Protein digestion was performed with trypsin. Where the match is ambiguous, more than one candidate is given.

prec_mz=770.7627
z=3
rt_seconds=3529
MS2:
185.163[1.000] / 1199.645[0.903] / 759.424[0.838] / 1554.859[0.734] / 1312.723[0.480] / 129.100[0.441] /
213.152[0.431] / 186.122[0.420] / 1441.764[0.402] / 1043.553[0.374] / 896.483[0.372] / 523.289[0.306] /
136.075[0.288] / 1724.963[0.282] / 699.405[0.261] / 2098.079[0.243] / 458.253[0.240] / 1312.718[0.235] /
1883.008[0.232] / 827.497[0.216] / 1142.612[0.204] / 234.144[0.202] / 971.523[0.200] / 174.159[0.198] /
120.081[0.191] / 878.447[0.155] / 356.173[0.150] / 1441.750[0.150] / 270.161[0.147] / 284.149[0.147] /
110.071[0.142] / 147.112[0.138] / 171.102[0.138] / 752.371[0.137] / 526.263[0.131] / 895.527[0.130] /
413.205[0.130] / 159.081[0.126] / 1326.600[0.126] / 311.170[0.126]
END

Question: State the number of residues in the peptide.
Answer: Number of residues: 23.

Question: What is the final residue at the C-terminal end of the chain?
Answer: K (lysine).

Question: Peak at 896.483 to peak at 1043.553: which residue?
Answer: Delta = 147.070; match: phenylalanine (F) (residue mass 147.068).

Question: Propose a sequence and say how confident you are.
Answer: VLGSASAGILEIGVFHPVDTISK (firm, 99%)

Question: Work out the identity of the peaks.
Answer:
| m/z | ion |
|---|---|
| 110.071 | imm. H |
| 120.081 | imm. F |
| 147.112 | y(1) |
| 185.163 | a(2) |
| 234.144 | y(2) |
| 413.205 | int(PVDT) |
| 759.424 | y(7) |
| 896.483 | y(8) |
| 1043.553 | y(9) |
| 1142.612 | y(10) |
| 1199.645 | y(11) |
| 1312.723 | y(12) |
| 1441.764 | y(13) |
| 1554.859 | y(14) |
| 1724.963 | y(16) |
| 1883.008 | y(18) |
| 2098.079 | y(21) |

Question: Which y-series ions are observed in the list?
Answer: y1, y2, y7, y8, y9, y10, y11, y12, y13, y14, y16, y18 and y21.

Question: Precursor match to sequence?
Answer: The theoretical value, m/z 770.7616, yields a relative error of +1.4 ppm.